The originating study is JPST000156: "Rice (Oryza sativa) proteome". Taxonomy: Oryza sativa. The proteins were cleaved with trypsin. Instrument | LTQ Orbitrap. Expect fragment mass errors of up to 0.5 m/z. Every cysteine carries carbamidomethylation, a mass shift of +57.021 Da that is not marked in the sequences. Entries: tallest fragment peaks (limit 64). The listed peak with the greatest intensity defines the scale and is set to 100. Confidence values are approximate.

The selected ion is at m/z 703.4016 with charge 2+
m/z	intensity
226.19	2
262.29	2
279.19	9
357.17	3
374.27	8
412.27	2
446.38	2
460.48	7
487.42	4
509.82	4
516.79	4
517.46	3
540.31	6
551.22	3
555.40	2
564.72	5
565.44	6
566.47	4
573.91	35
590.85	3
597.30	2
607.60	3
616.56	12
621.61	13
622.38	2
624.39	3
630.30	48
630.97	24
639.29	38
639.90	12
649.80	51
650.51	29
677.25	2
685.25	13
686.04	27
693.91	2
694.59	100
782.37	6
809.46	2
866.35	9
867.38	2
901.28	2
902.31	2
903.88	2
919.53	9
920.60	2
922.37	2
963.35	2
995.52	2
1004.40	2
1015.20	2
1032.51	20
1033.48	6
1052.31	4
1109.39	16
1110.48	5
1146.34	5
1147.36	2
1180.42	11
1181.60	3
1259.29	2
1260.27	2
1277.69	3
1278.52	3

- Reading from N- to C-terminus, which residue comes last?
  Lysine, written K.

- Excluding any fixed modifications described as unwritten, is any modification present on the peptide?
  None to report.

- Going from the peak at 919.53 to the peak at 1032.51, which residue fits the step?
  For a gap of 112.98, the match is leucine or isoleucine (L/I), with residue mass 113.08.

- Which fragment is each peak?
  374.27	y3
487.42	y4
624.39	y5
866.35	y9
1109.39	y12
555.40	y12^2
1180.42	y13
590.85	y13^2
1277.69	y14
639.29	y14^2
540.31	b6
597.30	b7
782.37	b10
919.53	b11
1032.51	b12
573.91	b13^2
357.17	y3-17
279.19	b3-18
630.30	b14^2 or y14-18^2
694.59	prec-18^2
867.38	y9 13C
920.60	b11 13C
1033.48	b12 13C
1110.48	y12 13C
1181.60	y13 13C

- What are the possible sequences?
  KPAGGEGGGAHINLK (confident, 99%)